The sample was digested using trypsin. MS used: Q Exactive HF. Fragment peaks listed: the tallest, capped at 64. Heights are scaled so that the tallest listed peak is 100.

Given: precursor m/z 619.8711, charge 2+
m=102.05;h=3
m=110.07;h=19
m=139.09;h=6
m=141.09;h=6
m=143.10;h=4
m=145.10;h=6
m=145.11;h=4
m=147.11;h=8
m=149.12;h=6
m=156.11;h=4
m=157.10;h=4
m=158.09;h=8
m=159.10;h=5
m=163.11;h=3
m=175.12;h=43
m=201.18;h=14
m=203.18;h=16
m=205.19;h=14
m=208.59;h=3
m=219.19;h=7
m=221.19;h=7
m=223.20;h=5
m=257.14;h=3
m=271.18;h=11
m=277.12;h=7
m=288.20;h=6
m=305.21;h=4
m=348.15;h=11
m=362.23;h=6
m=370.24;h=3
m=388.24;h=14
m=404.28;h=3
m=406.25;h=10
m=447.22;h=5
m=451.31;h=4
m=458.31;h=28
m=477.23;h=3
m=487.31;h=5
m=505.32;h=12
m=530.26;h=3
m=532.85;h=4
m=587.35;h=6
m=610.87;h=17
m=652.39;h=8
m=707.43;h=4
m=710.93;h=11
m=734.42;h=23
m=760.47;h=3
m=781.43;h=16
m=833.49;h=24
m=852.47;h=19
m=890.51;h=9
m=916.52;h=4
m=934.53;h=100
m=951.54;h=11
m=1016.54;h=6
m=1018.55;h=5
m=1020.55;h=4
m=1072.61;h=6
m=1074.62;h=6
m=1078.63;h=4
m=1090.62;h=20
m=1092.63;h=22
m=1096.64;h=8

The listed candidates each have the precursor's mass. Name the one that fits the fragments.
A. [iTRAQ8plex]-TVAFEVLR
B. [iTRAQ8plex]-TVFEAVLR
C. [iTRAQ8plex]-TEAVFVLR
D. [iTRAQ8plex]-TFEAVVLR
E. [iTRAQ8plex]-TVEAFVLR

B, sequence [iTRAQ8plex]-TVFEAVLR. Matches (b and y ions) = 8 for A, 12 for B, 6 for C, 6 for D and 8 for E.

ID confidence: 99%
Identified fragments:
102.05 → immonium E
158.09 → y1-NH3
175.12 → y1
271.18 → y2-NH3
288.20 → y2
348.15 → FEA internal
370.24 → y3-NH3
406.25 → b1
447.22 → VFEA internal
458.31 → y4
487.31 → b2-H2O
505.32 → b2
587.35 → y5
610.87 → p-H2O 2+
652.39 → b3
734.42 → y6
781.43 → b4
833.49 → y7
852.47 → b5
951.54 → b6